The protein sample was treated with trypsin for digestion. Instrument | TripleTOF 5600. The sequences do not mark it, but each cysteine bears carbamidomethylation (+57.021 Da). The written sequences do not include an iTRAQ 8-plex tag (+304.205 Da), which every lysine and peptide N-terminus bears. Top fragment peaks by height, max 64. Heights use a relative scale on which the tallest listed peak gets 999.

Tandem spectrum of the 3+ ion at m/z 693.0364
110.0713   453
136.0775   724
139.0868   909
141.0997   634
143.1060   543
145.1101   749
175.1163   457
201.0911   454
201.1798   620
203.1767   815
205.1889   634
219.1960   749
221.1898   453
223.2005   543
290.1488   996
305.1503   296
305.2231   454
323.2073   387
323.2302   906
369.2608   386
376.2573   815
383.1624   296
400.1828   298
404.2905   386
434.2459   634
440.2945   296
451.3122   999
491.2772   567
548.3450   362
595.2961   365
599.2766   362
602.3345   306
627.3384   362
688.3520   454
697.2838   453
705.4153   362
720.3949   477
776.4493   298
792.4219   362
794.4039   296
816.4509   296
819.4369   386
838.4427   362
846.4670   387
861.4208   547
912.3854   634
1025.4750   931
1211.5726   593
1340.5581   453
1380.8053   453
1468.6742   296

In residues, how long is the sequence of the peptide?
The peptide has 11 residues.

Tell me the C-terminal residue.
The residue is arginine (R).

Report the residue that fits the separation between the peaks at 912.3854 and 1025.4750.
Observed 113.0896, residue mass 113.0841, matched to leucine or isoleucine (L/I).

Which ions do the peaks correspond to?
175.1163 is y1, 290.1488 is y2, 697.2838 is y5, 912.3854 is y7, 1025.4750 is y8, 1211.5726 is y9, 369.2608 is b1++, 1380.8053 is b6, 201.0911 is y3-H2O++

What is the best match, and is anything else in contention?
{"KEWLTNFMEDR": "99%"}

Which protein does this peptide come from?
DNA topoisomerase 2 (TOP2B, A0ABI7X2W7), residues 681 to 691.